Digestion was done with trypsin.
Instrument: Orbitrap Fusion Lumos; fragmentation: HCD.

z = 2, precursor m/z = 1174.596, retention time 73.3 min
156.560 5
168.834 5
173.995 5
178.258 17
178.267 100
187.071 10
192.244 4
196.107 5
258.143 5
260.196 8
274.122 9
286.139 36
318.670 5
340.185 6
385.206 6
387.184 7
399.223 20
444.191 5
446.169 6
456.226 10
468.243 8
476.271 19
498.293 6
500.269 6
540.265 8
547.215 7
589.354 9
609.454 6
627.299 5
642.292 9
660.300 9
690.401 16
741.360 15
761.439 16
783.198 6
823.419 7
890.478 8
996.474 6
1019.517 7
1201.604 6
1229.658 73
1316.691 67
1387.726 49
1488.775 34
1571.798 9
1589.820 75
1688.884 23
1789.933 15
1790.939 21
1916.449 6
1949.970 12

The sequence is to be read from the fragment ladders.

The precursor's neutral mass is 2347.177 Da, given m/z 1174.596 and charge 2+.

y ions, from the C-terminus, starting at water plus a proton (19.018):
y2 260.196: +241.178 = a gap consistent with K + L/I
y4 476.271: +216.075 = a gap consistent with D + T, or E + S
y5 589.354: +113.083 = L/I
y6 690.401: +101.047 = T
y7 761.439: +71.038 = A
y8 890.478: +129.039 = E
y9 1019.517: +129.039 = E
y11 1229.658: +210.141 = a gap consistent with L/I + P
y12 1316.691: +87.033 = S
y13 1387.726: +71.035 = A
y14 1488.775: +101.049 = T
y15 1589.820: +101.045 = T
y16 1688.884: +99.064 = V
y17 1789.933: +101.049 = T
y18 1949.970: +160.037 = C(+57.02)
From the final y ion to the whole peptide (MH+): 398.21 = an unresolved gap

Beginning at a proton (1.007), read the b ions from the N-terminus:
b? 187.071: +186.064 = a gap consistent with W, or A + D, or E + G
b? 286.139: +99.068 = V
b? 399.223: +113.084 = L/I
b? 660.300: +261.077 = a gap consistent with C(+57.02) + T, or M(+15.99) + N

What the steps support is {186.064}VLC[Carbamidomethyl]TVTTAS{210.141}EEATL{216.075}{241.178}; they leave the rest open. Leu and Ile weigh the same, so both are written L.

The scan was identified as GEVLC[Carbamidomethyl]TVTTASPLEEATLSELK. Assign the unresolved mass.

186.064 Da is GE, whose residues add up to 186.064.
210.141 Da is PL, whose residues add up to 210.137.
216.075 Da is SE, whose residues add up to 216.075.
241.178 Da is LK, whose residues add up to 241.179.
Peptide mass: 2347.183 Da (calculated).

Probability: 0.99
Peak assignments: 187.071 -> b2, 258.143 -> a3, 260.196 -> y2, 274.122 -> int. LC[Carbamidomethyl], 286.139 -> b3, 340.185 -> int. PLE, 399.223 -> b4, 476.271 -> y4, 540.265 -> int. PLEEA, 589.354 -> y5, 642.292 -> b6-18, 660.300 -> b6, 690.401 -> y6, 741.360 -> b7-18, 761.439 -> y7, 890.478 -> y8, 1019.517 -> y9, 1229.658 -> y11, 1316.691 -> y12, 1387.726 -> y13, 1488.775 -> y14, 1571.798 -> y15-18, 1589.820 -> y15, 1688.884 -> y16, 1789.933 -> y17, 1790.939 -> y17+i, 1949.970 -> y18